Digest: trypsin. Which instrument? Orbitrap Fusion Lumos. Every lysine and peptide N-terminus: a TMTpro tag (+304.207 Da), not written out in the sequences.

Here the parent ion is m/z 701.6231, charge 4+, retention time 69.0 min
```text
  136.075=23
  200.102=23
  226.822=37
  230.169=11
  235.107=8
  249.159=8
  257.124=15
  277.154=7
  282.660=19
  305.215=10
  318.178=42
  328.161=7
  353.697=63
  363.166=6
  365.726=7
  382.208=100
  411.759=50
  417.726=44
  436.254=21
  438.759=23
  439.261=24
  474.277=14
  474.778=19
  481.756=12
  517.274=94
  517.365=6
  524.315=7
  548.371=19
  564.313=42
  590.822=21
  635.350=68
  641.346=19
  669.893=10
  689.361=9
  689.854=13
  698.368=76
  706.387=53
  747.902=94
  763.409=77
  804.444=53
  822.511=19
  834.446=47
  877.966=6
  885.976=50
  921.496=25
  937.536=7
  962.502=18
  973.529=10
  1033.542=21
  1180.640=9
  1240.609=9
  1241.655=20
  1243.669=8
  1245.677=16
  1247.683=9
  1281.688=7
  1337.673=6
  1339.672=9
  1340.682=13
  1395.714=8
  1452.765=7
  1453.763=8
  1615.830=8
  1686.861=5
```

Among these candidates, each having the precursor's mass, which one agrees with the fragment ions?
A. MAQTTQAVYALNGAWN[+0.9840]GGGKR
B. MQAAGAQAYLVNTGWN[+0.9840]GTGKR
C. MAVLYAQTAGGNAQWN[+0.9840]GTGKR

The answer is B, MQAAGAQAYLVNTGWN[+0.9840]GTGKR. Matching b and y ions: 2 for A, 20 for B and 4 for C.

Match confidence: 99%
Interpreted peaks:
  136.08 immonium Y
  200.10 QA internal
  235.11 AY internal
  249.16 YL-CO internal
  257.12 GAQ internal
  277.15 YL internal
  305.22 intact tag
  328.16 QAAG internal
  363.17 QAY internal
  411.76 y(5)²⁺
  436.25 b(1)
  564.31 b(2)
  590.82 y(8)²⁺
  635.35 b(3)
  641.35 y(9)²⁺
  689.36 b(4)-NH3
  689.85 y(10)-NH3²⁺
  698.37 y(10)²⁺
  706.39 b(4)
  747.90 y(11)²⁺
  763.41 b(5)
  804.44 y(12)²⁺
  822.51 y(5)
  834.45 b(6)
  885.98 y(13)²⁺
  921.50 y(14)²⁺
  937.54 y(6)
  962.50 b(7)
  1033.54 b(8)
  1180.64 y(8)
  1281.69 y(9)